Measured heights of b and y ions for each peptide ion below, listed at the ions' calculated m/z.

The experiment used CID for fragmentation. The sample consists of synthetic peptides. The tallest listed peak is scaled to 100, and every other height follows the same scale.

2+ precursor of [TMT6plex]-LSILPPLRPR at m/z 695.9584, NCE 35
272.172 9 y2
343.254 18 b1
368.235 1 y6^2
428.273 2 y3
430.286 21 b2
541.357 1 y4
543.370 41 b3
560.376 20 b8^2
608.903 7 b9^2
638.410 10 y5
656.454 100 b4
735.462 90 y6
753.507 3 b5
848.547 22 y7
961.631 7 y8
963.644 4 b7
1048.663 21 y9
1119.745 14 b8
1216.798 7 b9

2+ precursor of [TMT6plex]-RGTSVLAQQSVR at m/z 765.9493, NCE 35
274.187 2 y2
344.690 36 y6^2
361.219 5 y3
386.271 28 b1
401.233 2 y7^2
422.266 5 b6^2
443.293 2 b2
450.767 2 y8^2
457.785 6 b7^2
489.278 6 y4
521.814 7 b8^2
544.340 4 b3
573.317 2 y11^2
585.843 42 b9^2
617.337 8 y5
629.359 53 b10^2
631.372 7 b4
678.893 58 b11^2
688.374 87 y6
730.441 22 b5
801.458 20 y7
843.525 13 b6
900.526 11 y8
914.562 19 b7
987.558 16 y9
1042.621 22 b8
1088.606 12 y10
1145.627 100 y11
1170.679 10 b9
1257.711 10 b10
1356.780 48 b11

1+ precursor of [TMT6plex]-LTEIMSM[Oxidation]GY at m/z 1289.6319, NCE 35
444.302 8 b2
473.170 1 y4
573.345 61 b3
604.211 1 y5
686.429 86 b4
717.295 1 y6
817.469 100 b5
904.501 81 b6
947.385 4 y8
1051.536 42 b7
1108.558 45 b8